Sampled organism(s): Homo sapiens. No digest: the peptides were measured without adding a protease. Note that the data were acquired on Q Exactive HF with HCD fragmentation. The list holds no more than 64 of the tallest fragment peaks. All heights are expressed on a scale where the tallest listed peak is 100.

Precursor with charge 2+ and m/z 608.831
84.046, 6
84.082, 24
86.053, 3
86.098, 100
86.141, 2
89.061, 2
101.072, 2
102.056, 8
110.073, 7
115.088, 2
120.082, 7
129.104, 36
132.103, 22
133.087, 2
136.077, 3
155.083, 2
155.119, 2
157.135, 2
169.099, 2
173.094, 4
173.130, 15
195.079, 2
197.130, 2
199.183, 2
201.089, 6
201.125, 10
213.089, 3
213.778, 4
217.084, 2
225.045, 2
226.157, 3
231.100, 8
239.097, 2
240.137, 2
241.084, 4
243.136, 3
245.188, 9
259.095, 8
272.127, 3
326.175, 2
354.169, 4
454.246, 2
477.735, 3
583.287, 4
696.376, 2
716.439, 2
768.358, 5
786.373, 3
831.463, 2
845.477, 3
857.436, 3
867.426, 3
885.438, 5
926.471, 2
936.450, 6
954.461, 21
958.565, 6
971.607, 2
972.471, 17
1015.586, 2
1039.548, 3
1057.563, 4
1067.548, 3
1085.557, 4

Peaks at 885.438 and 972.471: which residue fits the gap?
The match is serine (S): gap 87.033, residue mass 87.032.

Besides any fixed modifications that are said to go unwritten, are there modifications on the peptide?
No reportable modification.

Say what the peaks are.
mz,ion
132.103,y(1) +L
245.188,y(2) +I
716.439,y(6)
845.477,y(7) +E
958.565,y(8) +I
259.095,b(2) +EE
786.373,b(6)
885.438,b(7) +V
972.471,b(8) +S
1085.557,b(9) +I
241.084,b(2)-H2O
354.169,b(3)-H2O
768.358,b(6)-H2O
867.426,b(7)-H2O
954.461,b(8)-H2O
477.735,b(8)-H2O^2+
1067.548,b(9)-H2O
102.056,a(1)
231.100,a(2)
857.436,a(7)
1057.563,a(9)
173.130,internal-SI-CO
201.125,internal-SI
243.136,internal-EI
84.046,imm. E-H2O
86.098,imm. L/I

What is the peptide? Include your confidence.
EEIEREVSIL
Assignment confidence: 0.99
Could also be: nothing close

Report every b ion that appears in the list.
b2, b6, b7, b8 and b9.